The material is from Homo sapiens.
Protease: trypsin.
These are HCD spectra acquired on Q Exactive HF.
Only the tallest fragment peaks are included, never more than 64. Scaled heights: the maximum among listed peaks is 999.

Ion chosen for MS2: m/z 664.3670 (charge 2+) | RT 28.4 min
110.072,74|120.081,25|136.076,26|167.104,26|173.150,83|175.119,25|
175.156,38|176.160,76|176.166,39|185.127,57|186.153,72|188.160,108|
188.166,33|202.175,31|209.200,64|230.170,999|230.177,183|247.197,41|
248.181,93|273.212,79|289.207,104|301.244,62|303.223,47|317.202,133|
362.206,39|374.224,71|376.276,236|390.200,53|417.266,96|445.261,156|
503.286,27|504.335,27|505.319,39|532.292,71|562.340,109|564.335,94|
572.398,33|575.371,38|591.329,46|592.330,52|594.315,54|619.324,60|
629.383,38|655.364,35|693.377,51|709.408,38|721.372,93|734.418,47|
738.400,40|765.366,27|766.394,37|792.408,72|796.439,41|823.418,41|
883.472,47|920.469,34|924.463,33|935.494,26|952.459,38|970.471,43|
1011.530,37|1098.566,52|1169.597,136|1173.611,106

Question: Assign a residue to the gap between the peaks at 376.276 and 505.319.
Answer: The observed gap, 129.043, agrees with the residue mass of glutamate (E), 129.043.

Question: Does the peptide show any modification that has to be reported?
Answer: Yes, namely a TMT 6/10/11-plex tag on the N-terminus and a TMT 6/10/11-plex tag on K9.

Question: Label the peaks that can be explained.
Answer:
| m/z | ion |
|---|---|
| 376.276 | y1 |
| 505.319 | y2 |
| 562.340 | y3 |
| 709.408 | y4 |
| 796.439 | y5 |
| 883.472 | y6 |
| 1011.530 | y8 |
| 317.202 | b1 |
| 374.224 | b2 |
| 445.261 | b3 |
| 532.292 | b4 |
| 619.324 | b5 |
| 766.394 | b6 |
| 823.418 | b7 |
| 952.459 | b8 |
| 289.207 | a1 |
| 417.266 | a3 |
| 591.329 | a5 |
| 738.400 | a6 |
| 924.463 | a8 |
| 655.364 | precursor-H2O²⁺ |
| 120.081 | imm. F |
| 230.170 | intact tag |

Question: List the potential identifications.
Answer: (+229.16)-SGASSFGEK(+229.16) [almost certain, 99%]

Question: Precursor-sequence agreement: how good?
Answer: We calculate m/z 664.3665, so the error is +0.7 ppm.